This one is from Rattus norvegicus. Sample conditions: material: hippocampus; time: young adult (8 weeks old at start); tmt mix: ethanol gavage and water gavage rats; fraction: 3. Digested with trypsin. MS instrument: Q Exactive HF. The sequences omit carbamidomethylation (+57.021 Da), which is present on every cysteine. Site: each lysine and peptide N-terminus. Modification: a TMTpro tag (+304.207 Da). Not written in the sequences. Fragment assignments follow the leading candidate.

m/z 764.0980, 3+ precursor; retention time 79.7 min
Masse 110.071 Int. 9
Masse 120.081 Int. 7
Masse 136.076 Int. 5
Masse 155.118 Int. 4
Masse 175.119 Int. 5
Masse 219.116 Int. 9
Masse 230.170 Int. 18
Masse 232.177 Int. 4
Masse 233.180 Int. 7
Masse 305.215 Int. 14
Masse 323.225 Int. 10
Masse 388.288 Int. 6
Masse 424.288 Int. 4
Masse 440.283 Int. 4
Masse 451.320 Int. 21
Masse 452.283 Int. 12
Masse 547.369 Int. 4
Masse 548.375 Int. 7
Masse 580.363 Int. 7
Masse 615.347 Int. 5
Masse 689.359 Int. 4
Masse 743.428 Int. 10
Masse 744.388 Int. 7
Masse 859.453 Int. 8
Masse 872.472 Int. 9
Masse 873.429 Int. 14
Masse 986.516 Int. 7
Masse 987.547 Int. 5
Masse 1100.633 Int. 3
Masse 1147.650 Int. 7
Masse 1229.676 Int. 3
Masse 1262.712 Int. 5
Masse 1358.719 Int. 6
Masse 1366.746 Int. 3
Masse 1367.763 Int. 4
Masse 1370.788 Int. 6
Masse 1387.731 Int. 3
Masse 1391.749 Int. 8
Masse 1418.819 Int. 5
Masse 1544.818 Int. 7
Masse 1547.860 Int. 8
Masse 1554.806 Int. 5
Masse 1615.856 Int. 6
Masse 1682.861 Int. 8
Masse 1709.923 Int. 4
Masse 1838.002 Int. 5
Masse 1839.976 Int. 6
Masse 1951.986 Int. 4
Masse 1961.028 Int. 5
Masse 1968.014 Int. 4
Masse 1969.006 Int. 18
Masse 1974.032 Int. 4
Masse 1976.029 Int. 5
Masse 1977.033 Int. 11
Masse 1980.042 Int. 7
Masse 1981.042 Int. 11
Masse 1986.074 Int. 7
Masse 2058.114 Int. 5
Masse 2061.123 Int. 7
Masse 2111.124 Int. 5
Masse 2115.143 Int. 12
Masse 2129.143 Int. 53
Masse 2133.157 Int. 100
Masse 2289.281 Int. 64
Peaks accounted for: 451.320 -> y(1) +K, 580.363 -> y(2) +E, 743.428 -> y(3) +Y, 872.472 -> y(4) +E, 452.283 -> b(1) +F, 615.347 -> b(2) +Y, 744.388 -> b(3) +E, 873.429 -> b(4) +E, 986.516 -> b(5) +I, 1418.819 -> b(6) +K, 1547.860 -> b(7) +E, 1839.976 -> b(9) +YE, 424.288 -> a(1), 120.081 -> Imm-F, 136.076 -> Imm-Y, 305.215 -> cleaved tag
Putative peptide: FYEEIKEYEK - firm, 99%
Modifications: only the fixed ones
Formula: C89[13C]21H167N15[15N]6O30
Precursor mass error: +0.3 ppm
Matched intensity: 22%
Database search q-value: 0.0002
Protein match: G protein-coupled receptor kinase 3 (Grk3, P26819)
Position in protein: 85-94
Taxon: Rattus norvegicus
Residues whose order the peaks leave open: none